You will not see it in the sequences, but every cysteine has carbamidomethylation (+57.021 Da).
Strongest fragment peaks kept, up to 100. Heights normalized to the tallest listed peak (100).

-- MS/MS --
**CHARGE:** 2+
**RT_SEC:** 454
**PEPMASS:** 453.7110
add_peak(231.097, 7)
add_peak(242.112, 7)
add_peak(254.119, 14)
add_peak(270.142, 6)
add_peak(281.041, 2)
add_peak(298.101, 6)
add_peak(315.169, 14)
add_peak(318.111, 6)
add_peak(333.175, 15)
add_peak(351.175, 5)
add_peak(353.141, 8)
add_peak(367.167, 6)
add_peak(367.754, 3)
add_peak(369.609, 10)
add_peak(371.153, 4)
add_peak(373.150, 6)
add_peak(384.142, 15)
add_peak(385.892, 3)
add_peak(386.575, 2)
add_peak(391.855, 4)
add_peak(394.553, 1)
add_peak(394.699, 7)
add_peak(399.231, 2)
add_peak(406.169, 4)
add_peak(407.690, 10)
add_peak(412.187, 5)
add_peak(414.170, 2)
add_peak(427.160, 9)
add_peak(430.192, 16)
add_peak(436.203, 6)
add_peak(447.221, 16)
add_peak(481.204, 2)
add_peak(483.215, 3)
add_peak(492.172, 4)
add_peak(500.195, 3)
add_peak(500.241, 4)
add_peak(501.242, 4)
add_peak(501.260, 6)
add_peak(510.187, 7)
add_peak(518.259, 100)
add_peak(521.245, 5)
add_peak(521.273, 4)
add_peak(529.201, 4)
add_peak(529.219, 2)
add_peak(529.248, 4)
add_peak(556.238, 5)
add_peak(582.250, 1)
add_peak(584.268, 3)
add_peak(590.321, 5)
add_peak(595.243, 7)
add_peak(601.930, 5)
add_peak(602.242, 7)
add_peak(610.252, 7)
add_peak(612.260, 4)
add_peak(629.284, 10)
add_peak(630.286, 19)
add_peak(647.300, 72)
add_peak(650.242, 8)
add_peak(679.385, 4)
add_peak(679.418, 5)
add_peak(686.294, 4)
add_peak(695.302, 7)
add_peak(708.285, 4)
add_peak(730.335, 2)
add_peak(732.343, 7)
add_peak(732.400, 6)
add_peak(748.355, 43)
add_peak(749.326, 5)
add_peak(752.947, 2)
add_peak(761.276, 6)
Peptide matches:
1. GTTEANEGK - 99%
Monoisotopic mass: 905.4090 Da | Precursor error: -1.8 ppm | Cleavages seen: 5 of 8 | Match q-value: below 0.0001 | Source protein: Probable NADH-ubiquinone oxidoreductase C947.15c, mitochondrial (SPBC947.15c, O43090) | Protein's organism: Schizosaccharomyces pombe | Observed mass: 905.407 Da
Identified fragments:
231.097 internal TE
242.112 b3-H2O
315.169 y3-H2O
333.175 y3
371.153 b4-H2O
430.192 y4-NH3
447.221 y4
500.241 y5-H2O
518.259 y5
556.238 b6-H2O
629.284 y6-H2O
647.300 y6
730.335 y7-H2O
748.355 y7

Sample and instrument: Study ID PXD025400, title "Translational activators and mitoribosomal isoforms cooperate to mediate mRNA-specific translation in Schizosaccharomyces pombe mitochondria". Derived from Schizosaccharomyces pombe 927. The study identifies translational activators (Cbp7, Cbp8) and partners controlling Cytb and Cox1 synthesis in fission yeast mitochondria. cMyc-tagged Cbp7, Mrh5 and Ppr4 were immunoprecipitated from mitochondrial extracts, with an untagged wild type as control, and co-purifying proteins were identified by LC-MS/MS. Sample details: material: mitochondria; extract: anti-cMyc immunoprecipitate. The peptides come from proteins digested with trypsin. Analysis was carried out on timsTOF Pro.